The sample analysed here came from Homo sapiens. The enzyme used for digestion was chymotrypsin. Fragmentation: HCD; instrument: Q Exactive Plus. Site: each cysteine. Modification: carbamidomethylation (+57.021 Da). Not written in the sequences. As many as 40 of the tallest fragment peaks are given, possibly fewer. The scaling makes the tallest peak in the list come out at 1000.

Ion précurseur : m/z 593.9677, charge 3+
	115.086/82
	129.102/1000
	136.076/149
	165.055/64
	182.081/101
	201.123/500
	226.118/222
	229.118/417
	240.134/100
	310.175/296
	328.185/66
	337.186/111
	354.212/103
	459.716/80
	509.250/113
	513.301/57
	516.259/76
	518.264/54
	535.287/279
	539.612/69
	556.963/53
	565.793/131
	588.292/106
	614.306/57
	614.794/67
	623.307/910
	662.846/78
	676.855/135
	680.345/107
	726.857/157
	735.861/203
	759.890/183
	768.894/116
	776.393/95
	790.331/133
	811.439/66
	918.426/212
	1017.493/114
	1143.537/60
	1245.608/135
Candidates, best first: {"DLVKCRMQVDPQKY": "99%"}
Modified residues: only the fixed ones
Elemental formula: C76H126N22O23S2
Error: +0.3 ppm
Share of listed intensity explained: 58%
Backbone bonds with an ion: 7 of 13
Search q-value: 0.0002
Source protein: Solute carrier family 25 member 3 (SLC25A3, Q00325)
Organism: Homo sapiens
Residues whose order the peaks leave open: D1-L2, K4-Q8, P11-Q12
Annotation: {"imm(Y)": 136.076, "y1": 182.081, "a2": 201.123, "int(PQ)": 226.118, "b2": 229.118, "y2": 310.175, "b3": 328.185, "int(PQK)": 354.212, "b8++": 516.259, "y4-NH3": 518.264, "y4": 535.287, "b9++": 565.793, "parent-NH3+++": 588.292, "b10-H2O++": 614.306, "b10-NH3++": 614.794, "b10++": 623.307, "y11++": 726.857, "b12++": 735.861, "y12++": 776.393, "b10": 1245.608}